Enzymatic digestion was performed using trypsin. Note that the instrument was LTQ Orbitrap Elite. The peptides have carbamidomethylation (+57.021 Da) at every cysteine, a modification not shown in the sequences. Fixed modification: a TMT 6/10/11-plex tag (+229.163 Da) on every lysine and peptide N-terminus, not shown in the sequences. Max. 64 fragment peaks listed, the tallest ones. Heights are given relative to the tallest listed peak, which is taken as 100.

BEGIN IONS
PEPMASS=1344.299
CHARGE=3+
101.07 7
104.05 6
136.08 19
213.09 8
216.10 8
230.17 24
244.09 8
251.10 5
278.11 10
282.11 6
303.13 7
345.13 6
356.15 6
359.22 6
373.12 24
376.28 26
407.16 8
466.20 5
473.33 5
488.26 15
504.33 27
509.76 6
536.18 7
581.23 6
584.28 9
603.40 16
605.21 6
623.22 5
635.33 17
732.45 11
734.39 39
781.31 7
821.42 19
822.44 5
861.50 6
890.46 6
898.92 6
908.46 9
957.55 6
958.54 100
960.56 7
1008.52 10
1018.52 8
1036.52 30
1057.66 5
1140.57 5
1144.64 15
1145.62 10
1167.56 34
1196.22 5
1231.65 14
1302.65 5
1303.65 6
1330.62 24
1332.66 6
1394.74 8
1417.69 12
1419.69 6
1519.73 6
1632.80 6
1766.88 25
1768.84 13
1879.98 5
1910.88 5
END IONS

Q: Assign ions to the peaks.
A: y6 (958.54); b4 (734.39); b8 (1167.56); b7 (1036.52); y2 (504.33); y1 (376.28); intact tag (230.17); internal PDC (373.12); b9 (1330.62); imm Y (136.08); b5 (821.42); b3 (635.33); y3 (603.40); b2 (488.26); y8 (1231.65); y4 (732.45); a7 (1008.52); internal NY (278.11); b6 (908.46); internal SQ (216.10); internal PD (213.09); internal YDQ (407.16); internal DQ (244.09); internal SSQ (303.13); imm Q (101.07); internal PDCY (536.18); b1 (359.22); internal PEE (356.15); imm M (104.05); internal PDCYS (623.22); internal YS (251.10); internal YSTN (466.20)

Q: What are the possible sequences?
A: EEFVSSQMYSTNYDQILPDCYSWPEEVQK (99%)

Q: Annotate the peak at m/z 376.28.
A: The m/z 376.28 peak is y1, meaning the last residue (K), charge 1+.

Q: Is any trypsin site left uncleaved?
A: None.

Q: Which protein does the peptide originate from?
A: NADP-dependent malic enzyme (Me1, P13697), residues 537 to 565.

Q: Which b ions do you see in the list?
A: b1, b2, b3, b4, b5, b6, b7, b8 and b9.